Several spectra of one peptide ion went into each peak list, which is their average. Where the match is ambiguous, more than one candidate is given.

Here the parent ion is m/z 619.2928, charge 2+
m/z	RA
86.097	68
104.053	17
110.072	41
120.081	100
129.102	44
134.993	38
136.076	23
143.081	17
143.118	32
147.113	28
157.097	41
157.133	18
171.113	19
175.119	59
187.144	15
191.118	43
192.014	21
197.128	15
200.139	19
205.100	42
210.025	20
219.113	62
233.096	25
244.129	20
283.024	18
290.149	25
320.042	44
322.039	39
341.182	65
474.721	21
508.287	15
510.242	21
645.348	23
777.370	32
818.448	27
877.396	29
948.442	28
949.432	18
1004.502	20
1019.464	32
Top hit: FAAACEHFVSR (99%)
Bond coverage: 5 of 10; Protein: Succinylornithine transaminase (astC, P77581); Residues: 393-403
Matched peaks: 110.072 Imm-H, 120.081 Imm-F, 175.119 y1, 191.118 a2, 219.113 b2, 290.149 b3, 474.721 y8++, 508.287 y4, 510.242 y9++, 645.348 y5, 948.442 y8, 949.432 y8 M+1, 1019.464 y9

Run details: The sample was prepared from Escherichia coli. Fragmentation was carried out by HCD.